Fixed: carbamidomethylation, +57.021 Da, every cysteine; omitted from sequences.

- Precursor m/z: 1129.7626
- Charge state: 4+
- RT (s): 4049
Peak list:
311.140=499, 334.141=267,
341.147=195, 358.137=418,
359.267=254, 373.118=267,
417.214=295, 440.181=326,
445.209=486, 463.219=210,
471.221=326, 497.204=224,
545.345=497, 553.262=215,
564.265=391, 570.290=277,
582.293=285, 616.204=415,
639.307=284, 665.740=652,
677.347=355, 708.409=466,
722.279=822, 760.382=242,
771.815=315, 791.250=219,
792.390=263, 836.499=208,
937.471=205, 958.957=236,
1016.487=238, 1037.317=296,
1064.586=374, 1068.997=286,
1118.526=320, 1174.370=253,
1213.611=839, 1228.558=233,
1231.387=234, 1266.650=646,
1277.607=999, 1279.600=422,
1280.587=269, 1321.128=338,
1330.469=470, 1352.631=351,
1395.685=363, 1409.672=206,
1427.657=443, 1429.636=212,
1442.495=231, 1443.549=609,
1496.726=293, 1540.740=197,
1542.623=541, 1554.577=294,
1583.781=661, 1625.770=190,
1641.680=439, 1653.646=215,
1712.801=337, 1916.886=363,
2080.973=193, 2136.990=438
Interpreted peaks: internal GFE (334.141) | y3 (359.267) | internal PDC (373.118) | internal YFE (440.181) | b4-H2O (445.209) | b4 (463.219) | internal YGFE (497.204) | y4 (545.345) | internal IYFE (553.262) | y5 (708.409) | y13 2+ (792.390) | y6 (836.499) | y16 2+ (958.957) | y8 (1064.586) | y18 2+ (1068.997) | y19 2+ (1118.526) | y10 (1266.650) | y11 (1395.685) | y12 (1496.726) | y13 (1583.781) | y14 (1712.801) | y16 (1916.886) | y18 (2136.990)
Top candidate: EGIYFEPDCSSEDMDHGVLVVGYGFESTESDNNKYWLVK
Conf.: probable, 90%
Runners-up: none
Mods: only the fixed ones
Elemental formula: C200H287N47O69S2
Monoisotopic mass: 4514.9835 Da
Precursor error: +8.4 ppm
Backbone bonds with an ion: 14 of 38
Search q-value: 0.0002
Species: Homo sapiens
Precursor neutral mass: 4515.021 Da

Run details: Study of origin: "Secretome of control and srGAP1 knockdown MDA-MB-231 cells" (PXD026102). The sample under study is from Homo sapiens. Conditions of this sample: strain: MDA-MB-231; material: conditioned medium (secretome); health: breast cancer; time: 48 h conditioning. Peptides were produced with trypsin as the protease. Instrument = Q Exactive HF.